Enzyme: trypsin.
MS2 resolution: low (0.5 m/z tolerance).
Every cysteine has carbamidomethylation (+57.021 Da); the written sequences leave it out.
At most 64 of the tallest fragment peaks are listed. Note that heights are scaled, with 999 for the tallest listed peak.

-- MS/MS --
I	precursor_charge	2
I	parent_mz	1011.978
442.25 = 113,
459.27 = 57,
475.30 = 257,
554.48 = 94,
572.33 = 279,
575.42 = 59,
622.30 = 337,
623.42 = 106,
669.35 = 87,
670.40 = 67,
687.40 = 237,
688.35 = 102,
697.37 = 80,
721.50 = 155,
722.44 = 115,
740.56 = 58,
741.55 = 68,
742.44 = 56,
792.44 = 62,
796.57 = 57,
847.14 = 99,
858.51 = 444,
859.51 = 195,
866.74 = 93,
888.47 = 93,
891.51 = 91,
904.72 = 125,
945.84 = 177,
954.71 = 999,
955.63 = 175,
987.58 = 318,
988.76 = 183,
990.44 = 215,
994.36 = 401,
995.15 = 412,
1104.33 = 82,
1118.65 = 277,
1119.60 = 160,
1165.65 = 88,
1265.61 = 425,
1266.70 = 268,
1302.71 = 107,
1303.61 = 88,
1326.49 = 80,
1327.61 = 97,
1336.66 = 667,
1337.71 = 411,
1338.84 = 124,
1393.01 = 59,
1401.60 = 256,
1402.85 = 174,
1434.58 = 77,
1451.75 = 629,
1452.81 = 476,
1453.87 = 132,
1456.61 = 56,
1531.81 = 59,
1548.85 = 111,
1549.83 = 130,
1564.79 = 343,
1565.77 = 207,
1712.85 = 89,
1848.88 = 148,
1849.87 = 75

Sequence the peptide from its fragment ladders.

Given a precursor m/z of 1011.978 and a charge of 2+, the neutral mass equals 2021.941 Da.

We read the y series from the C-terminus, starting from water plus a proton (19.018):
y ion 475.30: +456.28 = an unassigned stretch
y ion 622.30: +147.00 = F
y ion 721.50: +99.20 = V
y ion 858.51: +137.01 = H
y ion 987.58: +129.07 = E
y ion 1118.65: +131.07 = M
y ion 1265.61: +146.96 = F
y ion 1336.66: +71.05 = A
y ion 1451.75: +115.09 = D
y ion 1564.79: +113.04 = L/I
From the final y ion to the whole peptide (MH+): 458.16 = an unassigned stretch

b ions: N-terminus first, starting mass one proton (1.007):
b ion 459.27: +458.26 = an unassigned stretch
b ion 572.33: +113.06 = L/I
b ion 687.40: +115.07 = D
b ion 1165.65: +478.25 = an unassigned stretch
b ion 1302.71: +137.06 = H
b ion 1401.60: +98.89 = V
b ion 1548.85: +147.25 = F
b ion 1848.88: +300.03 = a gap that fits H + Y, or N + W (order open)
Subtracting water and the last b ion from MH+: 156.06 = R

Reading, N- to C-terminus: [458.26]LDAFMEHVF[300.03]R (unresolved stretches are given as masses). Leu and Ile weigh the same, so both are written L.

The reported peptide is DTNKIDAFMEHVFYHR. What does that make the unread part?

- DTNK: calculated 458.213, observed 458.26
- YH: calculated 300.122, observed 300.03
Its calculated mass is 2021.942 Da, and the precursor gives 2021.941.

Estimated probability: 99%
Explained peaks:
442.25	b4-NH3
459.27	b4
475.30	y3
554.48	b5-H2O
572.33	b5
622.30	y4
623.42	y4 M+1
669.35	b6-H2O
687.40	b6
688.35	b6 M+1
721.50	y5
740.56	b7-H2O
741.55	b7-NH3
847.14	y13^2+
858.51	y6
859.51	y6 M+1
888.47	b8-NH3
954.71	y15^2+
987.58	y7
988.76	y7 M+1
1118.65	y8
1119.60	y8 M+1
1165.65	b10
1265.61	y9
1266.70	y9 M+1
1302.71	b11
1303.61	b11 M+1
1336.66	y10
1337.71	y10 M+1
1401.60	b12
1434.58	y11-NH3
1451.75	y11
1452.81	y11 M+1
1531.81	b13-NH3
1548.85	b13
1549.83	b13 M+1
1564.79	y12
1565.77	y12 M+1
1848.88	b15
1849.87	b15 M+1